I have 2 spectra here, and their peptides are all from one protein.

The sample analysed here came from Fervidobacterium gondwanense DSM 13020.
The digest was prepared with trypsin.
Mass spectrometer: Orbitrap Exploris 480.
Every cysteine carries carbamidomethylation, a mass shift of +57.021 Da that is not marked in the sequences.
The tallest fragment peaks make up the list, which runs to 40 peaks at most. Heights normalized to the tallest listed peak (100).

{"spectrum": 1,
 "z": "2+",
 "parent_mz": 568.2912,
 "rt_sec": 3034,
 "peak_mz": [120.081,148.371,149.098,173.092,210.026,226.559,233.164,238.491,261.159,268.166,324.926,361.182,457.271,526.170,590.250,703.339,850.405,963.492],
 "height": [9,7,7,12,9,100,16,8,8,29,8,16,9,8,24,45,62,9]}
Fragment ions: y3 361.182 | y5 590.250 | y6 703.339 | y7 850.405 | y8 963.492 | b2 173.092 | b3-H2O 268.166 | int LF-CO 233.164 | int LF 261.159 | F immonium 120.081
Rank 1: ATLFLNDGER
Reliability: almost certain, 99%
Alternative assignments: none close

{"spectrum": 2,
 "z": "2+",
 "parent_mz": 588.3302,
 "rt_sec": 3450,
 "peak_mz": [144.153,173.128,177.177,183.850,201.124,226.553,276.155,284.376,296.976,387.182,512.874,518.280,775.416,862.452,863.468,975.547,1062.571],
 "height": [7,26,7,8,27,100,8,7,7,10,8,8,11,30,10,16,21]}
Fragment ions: y2 276.155 | y4 518.280 | y7 775.416 | y8 862.452 | y9 975.547 | y10 1062.571 | b2 201.124 | y3-H2O 387.182 | a2 173.128
Rank 1: ISLSSGLIEEK
Reliability: almost certain, 99%
Alternative assignments: none close

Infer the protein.
Cellobiose phosphorylase (SAMN02745226_00450, A0A1M7S434).

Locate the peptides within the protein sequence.
ATLFLNDGER (1030-1039), ISLSSGLIEEK (1040-1050).

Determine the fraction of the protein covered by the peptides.
21 out of 1069 residues (2%).